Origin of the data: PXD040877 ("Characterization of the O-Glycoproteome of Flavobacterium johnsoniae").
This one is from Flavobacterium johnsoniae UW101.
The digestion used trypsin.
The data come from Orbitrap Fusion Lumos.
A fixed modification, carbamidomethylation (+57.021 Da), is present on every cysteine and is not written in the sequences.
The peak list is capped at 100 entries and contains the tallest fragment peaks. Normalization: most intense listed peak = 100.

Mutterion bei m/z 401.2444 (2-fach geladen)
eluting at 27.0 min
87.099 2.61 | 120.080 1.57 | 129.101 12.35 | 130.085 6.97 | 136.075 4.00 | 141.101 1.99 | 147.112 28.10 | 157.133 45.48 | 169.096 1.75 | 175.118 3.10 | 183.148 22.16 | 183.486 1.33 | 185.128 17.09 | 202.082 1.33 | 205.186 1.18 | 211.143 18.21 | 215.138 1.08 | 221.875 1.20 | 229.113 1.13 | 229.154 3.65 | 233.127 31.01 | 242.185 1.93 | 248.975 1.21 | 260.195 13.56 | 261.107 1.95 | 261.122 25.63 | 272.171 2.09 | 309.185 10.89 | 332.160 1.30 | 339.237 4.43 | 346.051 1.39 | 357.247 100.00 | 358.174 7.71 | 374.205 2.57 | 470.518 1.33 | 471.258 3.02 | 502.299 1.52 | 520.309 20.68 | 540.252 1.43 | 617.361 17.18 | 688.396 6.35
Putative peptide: IAPYPLK
Confidence: 99%
Mods: none | Error: -6.7 ppm | Explained intensity: 94% | Bonds covered: 6 of 6 | Neutral mass: 800.474 Da | Order taken from the database: none
Matched peaks:
y1-H2O 129.101
y1-NH3 130.085
Imm-Y 136.075
int(AP-CO) 141.101
y1 147.112
a2 157.133
int(AP) 169.096
int(PL-CO) 183.148
b2 185.128
int(PL) 211.143
int(PY-CO) 233.127
y2-H2O 242.185
y2 260.195
int(PY) 261.122
y5^2+ 309.185
int(APY) 332.160
y3-H2O 339.237
y3 357.247
int(PYP) 358.174
int(YPL) 374.205
int(PYPL) 471.258
y4-H2O 502.299
y4 520.309
y5 617.361
y6 688.396